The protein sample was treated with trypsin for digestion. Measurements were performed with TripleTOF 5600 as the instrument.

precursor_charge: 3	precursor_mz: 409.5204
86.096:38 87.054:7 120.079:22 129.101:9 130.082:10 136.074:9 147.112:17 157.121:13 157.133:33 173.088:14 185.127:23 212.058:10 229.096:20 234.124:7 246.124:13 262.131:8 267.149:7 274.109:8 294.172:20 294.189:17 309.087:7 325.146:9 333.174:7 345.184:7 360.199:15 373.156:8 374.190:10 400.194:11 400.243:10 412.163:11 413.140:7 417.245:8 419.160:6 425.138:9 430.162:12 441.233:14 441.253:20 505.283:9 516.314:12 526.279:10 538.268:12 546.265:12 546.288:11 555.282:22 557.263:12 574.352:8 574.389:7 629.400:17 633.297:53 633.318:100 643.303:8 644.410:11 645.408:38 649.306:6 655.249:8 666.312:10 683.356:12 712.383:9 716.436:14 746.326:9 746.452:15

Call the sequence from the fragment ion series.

Charge 3+ and m/z 409.5204 put the neutral mass of the precursor at 1225.539 Da.

The y series goes from the C-terminus, and its starting value is water plus a proton (19.018):
y1 147.112: +128.094 = K
y3 441.253: +294.141 = a mass that would fit F + F
y4 555.282: +114.029 = N
y5 683.356: +128.074 = Q
From the last y ion to the intact peptide (MH+): 543.19 = a gap, not read here

The b-ion series, read from the N-terminus, with a start of 1.007 (one proton):
b2 229.096: +228.089 = possibly M + P, or N + N (order not shown)
b4 430.162: +201.066 = possibly N + S (order not shown)

b 430.162 plus y 683.356 differs from the neutral mass plus two protons by 114.04 = N

That gives (228.089 Da)(201.066 Da)NQN(294.141 Da)K; these steps do not settle the rest.

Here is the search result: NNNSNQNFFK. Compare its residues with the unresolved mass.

The gap of 228.089 is NN, calculated 228.086.
The gap of 201.066 is NS, calculated 201.075.
The gap of 294.141 is FF, calculated 294.137.
Whole peptide: calculated 1225.548 Da, measured 1225.539.

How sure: secure, 98%
Interpreted peaks:
m/z 147.112: y1
m/z 441.253: y3
m/z 555.282: y4
m/z 683.356: y5
m/z 229.096: b2
m/z 430.162: b4
m/z 129.101: y1-18
m/z 538.268: y4-17
m/z 666.312: y5-17
m/z 412.163: b4-18
m/z 413.140: b4-17
m/z 655.249: b6-17
m/z 87.054: a1
m/z 120.079: imm. F